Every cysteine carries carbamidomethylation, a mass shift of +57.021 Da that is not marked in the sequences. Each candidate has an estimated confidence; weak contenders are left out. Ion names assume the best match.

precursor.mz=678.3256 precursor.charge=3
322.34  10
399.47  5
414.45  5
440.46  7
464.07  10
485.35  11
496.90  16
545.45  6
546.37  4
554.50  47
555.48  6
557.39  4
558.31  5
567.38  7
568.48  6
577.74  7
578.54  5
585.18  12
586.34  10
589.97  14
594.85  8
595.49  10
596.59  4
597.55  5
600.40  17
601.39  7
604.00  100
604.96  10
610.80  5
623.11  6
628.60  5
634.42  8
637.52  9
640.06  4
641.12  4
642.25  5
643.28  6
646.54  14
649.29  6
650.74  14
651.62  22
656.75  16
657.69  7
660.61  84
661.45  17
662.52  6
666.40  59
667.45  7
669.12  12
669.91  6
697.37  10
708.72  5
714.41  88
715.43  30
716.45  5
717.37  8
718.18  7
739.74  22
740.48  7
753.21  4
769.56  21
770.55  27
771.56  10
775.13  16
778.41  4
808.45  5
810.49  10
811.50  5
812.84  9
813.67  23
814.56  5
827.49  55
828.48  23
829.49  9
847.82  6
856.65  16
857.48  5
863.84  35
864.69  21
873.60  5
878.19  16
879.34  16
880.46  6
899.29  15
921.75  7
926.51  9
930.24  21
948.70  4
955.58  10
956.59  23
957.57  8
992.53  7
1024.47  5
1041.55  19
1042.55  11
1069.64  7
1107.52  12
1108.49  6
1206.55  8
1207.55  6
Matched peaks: {"322.34": "y2", "440.46": "b8²⁺", "485.35": "y3", "496.90": "b9²⁺", "554.50": "b10²⁺", "594.85": "b11-H2O²⁺", "600.40": "y4", "601.39": "y4 isotope", "604.00": "b11²⁺", "651.62": "b12-H2O²⁺", "660.61": "b12²⁺", "697.37": "y5-NH3", "714.41": "y5", "715.43": "y5 isotope", "775.13": "b14²⁺", "808.45": "b7", "810.49": "y6-NH3", "811.50": "y6-NH3 isotope", "827.49": "y6", "828.48": "y6 isotope", "856.65": "b15²⁺", "878.19": "y15²⁺", "926.51": "y7", "930.24": "b16²⁺", "992.53": "b9", "1041.55": "y8", "1042.55": "y8 isotope", "1107.52": "b10", "1108.49": "b10 isotope", "1206.55": "b11", "1207.55": "b11 isotope"}
Proposed peptide: DYGKESQALDVLNDYFR (prob. 99%)
Modified residues: none
Chemical formula: C90H133N23O31
Backbone bonds with an ion: 11 of 16
Observed mass: 2031.955 Da
Residues the ladder does not order: D1-Y2, G3-Q7

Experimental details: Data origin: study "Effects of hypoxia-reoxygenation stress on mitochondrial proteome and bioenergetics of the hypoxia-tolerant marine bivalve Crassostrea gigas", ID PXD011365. The sample was obtained from Magallana gigas. Enzyme used for proteolysis: trypsin. Low-resolution MS/MS; allow 0.5 m/z on fragment masses.